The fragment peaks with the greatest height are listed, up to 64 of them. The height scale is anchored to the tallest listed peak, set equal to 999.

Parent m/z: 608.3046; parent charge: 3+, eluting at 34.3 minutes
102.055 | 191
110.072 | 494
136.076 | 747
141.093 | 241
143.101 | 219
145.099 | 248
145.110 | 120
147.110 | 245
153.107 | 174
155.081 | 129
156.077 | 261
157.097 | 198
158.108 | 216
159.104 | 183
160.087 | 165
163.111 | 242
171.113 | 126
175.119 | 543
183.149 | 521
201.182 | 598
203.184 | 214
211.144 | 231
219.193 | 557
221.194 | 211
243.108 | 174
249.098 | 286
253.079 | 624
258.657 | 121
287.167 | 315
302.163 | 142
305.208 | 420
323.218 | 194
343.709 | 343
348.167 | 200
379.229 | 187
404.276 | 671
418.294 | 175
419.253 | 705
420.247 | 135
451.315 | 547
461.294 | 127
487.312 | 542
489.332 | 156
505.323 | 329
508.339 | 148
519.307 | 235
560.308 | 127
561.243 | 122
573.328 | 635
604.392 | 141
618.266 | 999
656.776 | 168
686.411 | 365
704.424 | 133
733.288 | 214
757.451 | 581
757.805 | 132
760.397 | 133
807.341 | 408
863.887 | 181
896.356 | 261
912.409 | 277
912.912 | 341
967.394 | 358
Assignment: [iTRAQ8plex]-NPGLAVAYDGPC[Carbamidomethyl]ER - 99%
Modified residues: an iTRAQ 8-plex tag on the N-terminus and carbamidomethylation on C12 | Molecular formula: C71[13C]7H123N22[15N]O25S | Monoisotopic mass: 1821.8986 Da | Precursor error: -3.7 ppm | Intensity explained: 29% | Backbone bonds with an ion: 10 of 13 | Protein: KPI2 (I3RMR8) | Organism: Penaeus vannamei | Neutral mass: 1821.892 Da | Stretches of unproven order: P2-G3, P11-E13
Fragment annotation:
E immonium: 102.055
Y immonium: 136.076
y1: 175.119
b1: 419.253
y4: 561.243
b3: 573.328
y5: 618.266
b4: 686.411
y6: 733.288
b5: 757.451
y7: 896.356
y8: 967.394

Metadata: Taxon: Penaeus vannamei. Recorded for this sample: material: hepatopancreas; treatment: white spot syndrome virus infection; time: 12 h post infection. Digestion enzyme: trypsin. Recorded on Q Exactive HF.